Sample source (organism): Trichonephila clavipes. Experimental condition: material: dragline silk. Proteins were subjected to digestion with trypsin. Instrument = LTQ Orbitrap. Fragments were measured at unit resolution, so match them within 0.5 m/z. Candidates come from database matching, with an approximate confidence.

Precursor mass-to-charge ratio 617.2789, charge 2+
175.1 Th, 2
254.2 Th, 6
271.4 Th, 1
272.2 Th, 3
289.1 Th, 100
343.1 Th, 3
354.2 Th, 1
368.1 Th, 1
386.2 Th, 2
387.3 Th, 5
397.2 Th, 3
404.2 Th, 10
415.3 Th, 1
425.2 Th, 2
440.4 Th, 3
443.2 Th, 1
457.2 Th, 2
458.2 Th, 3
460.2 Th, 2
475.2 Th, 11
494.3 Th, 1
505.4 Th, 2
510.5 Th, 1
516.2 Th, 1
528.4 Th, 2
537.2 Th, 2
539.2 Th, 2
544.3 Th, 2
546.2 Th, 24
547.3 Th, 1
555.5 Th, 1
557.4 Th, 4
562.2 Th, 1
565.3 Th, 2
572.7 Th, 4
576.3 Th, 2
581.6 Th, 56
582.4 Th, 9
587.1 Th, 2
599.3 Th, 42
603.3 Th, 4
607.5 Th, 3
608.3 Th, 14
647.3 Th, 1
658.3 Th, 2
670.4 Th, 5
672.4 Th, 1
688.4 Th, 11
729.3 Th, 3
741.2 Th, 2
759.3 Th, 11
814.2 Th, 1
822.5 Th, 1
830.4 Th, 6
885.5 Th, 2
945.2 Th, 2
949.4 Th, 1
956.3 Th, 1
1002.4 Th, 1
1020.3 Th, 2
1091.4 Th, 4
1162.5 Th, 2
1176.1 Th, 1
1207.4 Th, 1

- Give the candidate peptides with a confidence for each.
  1) GGDSSAAAAAADGGR	very high, 99%

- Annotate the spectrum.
  y3-17 (272.2), y3 (289.1), b5 or y4 (404.2), y5-17 (458.2), y5 or b6 (475.2), b7 or y6 (546.2), b8-18 (599.3), precursor-18(2+) (608.3), y8 (688.4), b10 or y9 (759.3)

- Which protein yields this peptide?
  Major ampullate spidroin 3B variant 3 (MaSp3B3, A0A8X6WIM3), residues 374 to 388.

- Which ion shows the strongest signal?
  m/z 289.1 is labelled y3, which refers to the last 3 residues (GGR), charge 1+.